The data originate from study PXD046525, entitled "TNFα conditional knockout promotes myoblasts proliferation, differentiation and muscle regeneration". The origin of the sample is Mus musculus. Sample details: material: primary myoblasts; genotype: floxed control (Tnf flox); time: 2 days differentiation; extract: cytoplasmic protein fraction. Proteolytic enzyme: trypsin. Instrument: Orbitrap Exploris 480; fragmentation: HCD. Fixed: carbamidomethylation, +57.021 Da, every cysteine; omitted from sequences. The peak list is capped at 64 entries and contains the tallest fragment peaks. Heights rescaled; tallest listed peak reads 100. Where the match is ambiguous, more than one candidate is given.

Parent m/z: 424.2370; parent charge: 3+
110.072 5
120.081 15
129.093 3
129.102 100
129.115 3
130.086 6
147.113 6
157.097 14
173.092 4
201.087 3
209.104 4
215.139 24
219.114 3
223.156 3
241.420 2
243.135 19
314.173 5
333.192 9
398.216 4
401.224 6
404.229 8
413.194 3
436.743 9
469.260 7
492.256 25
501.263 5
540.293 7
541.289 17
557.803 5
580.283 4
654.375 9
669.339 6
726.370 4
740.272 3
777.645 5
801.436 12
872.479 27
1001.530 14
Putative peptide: GVIEAFLHAWK, secure
Mods: none
Formula: C62H91N15O14
Calculated monoisotopic mass: 1269.6870 Da
Explained intensity: 89%
Bond coverage: 9 of 10
Ion assignments:
mz,ion
129.102,a2
872.479,y7
492.256,y8-H2O^2+
215.139,internal IE-CO
243.135,internal IE
541.289,y4
120.081,immonium F
1001.530,y8
157.097,b2
801.436,y6
333.192,y2
436.743,y7^2+
654.375,y5
404.229,y3
469.260,internal AFLH
147.113,y1
130.086,y1-NH3
401.224,y6^2+
557.803,y9^2+
110.072,immonium H
314.173,internal IEA
501.263,y8^2+
173.092,internal EA-CO
398.216,internal FLH
209.104,internal HA
201.087,internal EA
219.114,internal AF